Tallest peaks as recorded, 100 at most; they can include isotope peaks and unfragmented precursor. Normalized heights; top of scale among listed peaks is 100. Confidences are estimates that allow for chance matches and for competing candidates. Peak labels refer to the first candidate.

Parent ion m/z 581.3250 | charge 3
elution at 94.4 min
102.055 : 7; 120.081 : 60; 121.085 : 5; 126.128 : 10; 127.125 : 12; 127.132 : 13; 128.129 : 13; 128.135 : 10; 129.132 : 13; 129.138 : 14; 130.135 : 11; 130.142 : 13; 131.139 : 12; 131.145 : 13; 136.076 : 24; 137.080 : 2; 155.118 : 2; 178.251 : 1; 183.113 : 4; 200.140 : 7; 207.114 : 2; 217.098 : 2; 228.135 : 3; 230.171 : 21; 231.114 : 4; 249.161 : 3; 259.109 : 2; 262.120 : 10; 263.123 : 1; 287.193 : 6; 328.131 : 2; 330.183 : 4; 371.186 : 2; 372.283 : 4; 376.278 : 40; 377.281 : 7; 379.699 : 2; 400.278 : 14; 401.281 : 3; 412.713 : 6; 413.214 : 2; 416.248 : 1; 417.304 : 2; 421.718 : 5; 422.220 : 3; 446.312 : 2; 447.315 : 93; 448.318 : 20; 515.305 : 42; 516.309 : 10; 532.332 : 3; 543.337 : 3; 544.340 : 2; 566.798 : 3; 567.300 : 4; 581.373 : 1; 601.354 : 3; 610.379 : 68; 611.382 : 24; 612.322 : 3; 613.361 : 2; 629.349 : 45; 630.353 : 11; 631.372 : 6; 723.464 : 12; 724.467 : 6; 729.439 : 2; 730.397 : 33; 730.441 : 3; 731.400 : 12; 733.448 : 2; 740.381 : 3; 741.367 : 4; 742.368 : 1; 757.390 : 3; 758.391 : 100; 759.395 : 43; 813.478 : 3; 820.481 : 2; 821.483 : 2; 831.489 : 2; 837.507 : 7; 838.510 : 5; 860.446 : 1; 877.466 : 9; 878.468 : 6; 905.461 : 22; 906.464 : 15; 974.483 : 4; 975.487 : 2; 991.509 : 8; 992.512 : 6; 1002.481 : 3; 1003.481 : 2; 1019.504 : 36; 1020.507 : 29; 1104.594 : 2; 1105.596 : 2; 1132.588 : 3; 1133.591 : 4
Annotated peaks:
- 102.055: immonium E
- 120.081: immonium F
- 121.085: immonium F iso1
- 126.128: reporter ion
- 127.125: reporter ion
- 127.132: reporter ion
- 128.129: reporter ion
- 128.135: reporter ion
- 129.132: reporter ion
- 129.138: reporter ion
- 130.135: reporter ion
- 130.142: reporter ion
- 131.139: reporter ion
- 131.145: reporter ion
- 136.076: immonium Y
- 137.080: immonium Y iso1
- 200.140: internal NL-CO
- 228.135: internal NL
- 230.171: whole tag
- 262.120: internal FN
- 263.123: internal FN iso1
- 287.193: b(1)+
- 372.283: a(2)+
- 376.278: y(1)+
- 377.281: y(1)+ iso1
- 400.278: b(2)+
- 401.281: b(2)+ iso1
- 447.315: y(2)+
- 448.318: y(2)+ iso1
- 515.305: b(3)+
- 516.309: b(3)+ iso1
- 601.354: a(4)+
- 610.379: y(3)+
- 611.382: y(3)+ iso1
- 612.322: b(4)-NH3+
- 629.349: b(4)+
- 630.353: b(4)+ iso1
- 723.464: y(4)+
- 724.467: y(4)+ iso1
- 730.397: a(5)+
- 731.400: a(5)+ iso1
- 740.381: b(5)-H2O+
- 741.367: b(5)-NH3+
- 742.368: b(5)-NH3+ iso1
- 758.391: b(5)+
- 759.395: b(5)+ iso1
- 820.481: y(5)-NH3+
- 821.483: y(5)-NH3+ iso1
- 837.507: y(5)+
- 838.510: y(5)+ iso1
- 877.466: a(6)+
- 878.468: a(6)+ iso1
- 905.461: b(6)+
- 906.464: b(6)+ iso1
- 991.509: a(7)+
- 992.512: a(7)+ iso1
- 1002.481: b(7)-NH3+
- 1003.481: b(7)-NH3+ iso1
- 1019.504: b(7)+
- 1020.507: b(7)+ iso1
- 1104.594: a(8)+
- 1105.596: a(8)+ iso1
- 1132.588: b(8)+
- 1133.591: b(8)+ iso1
Candidate peptides:
  [TMT6plex]-GLDNEFNLYAK[TMT6plex]: 99%
PTMs: a TMT 6/10/11-plex tag on the N-terminus and a TMT 6/10/11-plex tag on K11
Error: +4.6 ppm
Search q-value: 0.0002
Protein match: Citrate synthase (Dhaf_0903, B8FY79)
Position in protein: 358-368
Protein's organism: Desulfitobacterium hafniense
Precursor neutral mass: 1740.953 Da
Residues the ladder does not order: none

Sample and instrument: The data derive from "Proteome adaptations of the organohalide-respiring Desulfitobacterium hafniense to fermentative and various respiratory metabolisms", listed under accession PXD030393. This one is from Desulfitobacterium hafniense DCB-2. Sample conditions: strain: DCB-2; material: cells; extract: OFF-Gel peptide fraction; fraction: 02. Cleaved with trypsin. Acquired on Orbitrap Fusion Lumos with HCD.